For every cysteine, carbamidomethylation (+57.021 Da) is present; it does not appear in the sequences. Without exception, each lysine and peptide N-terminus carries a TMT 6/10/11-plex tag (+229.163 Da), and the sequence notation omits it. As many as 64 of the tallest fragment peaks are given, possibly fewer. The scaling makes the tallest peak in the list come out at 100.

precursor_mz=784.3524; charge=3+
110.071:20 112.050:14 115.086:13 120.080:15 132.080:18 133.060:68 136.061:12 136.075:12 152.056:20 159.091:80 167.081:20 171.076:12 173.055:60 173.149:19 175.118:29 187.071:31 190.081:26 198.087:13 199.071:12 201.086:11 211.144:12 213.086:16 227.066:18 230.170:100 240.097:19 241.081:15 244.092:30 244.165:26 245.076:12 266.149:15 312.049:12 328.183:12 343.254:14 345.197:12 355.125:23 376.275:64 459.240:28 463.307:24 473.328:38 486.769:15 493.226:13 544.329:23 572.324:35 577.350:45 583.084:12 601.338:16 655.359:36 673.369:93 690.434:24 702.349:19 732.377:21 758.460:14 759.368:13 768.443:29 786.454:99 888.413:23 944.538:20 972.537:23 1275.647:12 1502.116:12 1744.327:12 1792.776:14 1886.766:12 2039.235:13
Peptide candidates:
1. DNLTLWTSDQQDEEAGEGN - high
Modified residues: only the fixed ones; Theoretical neutral mass: 2350.0400 Da; Share of listed intensity explained: 48%; Species: Homo sapiens; Neutral mass: 2350.035 Da; Stretches of unproven order: T7-D9, Q10-E17
Ion assignments: {"intact tag": 230.17, "b5": 786.45, "b4": 673.37, "W immonium": 159.09, "y1": 133.06, "y2-NH3": 173.06, "b4-H2O": 655.36, "b3": 572.32, "internal GEG": 244.09, "b5-H2O": 768.44, "b2": 459.24, "y2": 190.08, "a3": 544.33, "b6": 972.54, "a6": 944.54, "a5": 758.46, "b9": 1275.65, "b1": 345.20}

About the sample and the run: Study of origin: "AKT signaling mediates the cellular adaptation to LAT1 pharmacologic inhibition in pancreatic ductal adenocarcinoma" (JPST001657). Sample origin: Homo sapiens. Proteins were proteolysed with trypsin. Mass spectrometer used: Q Exactive.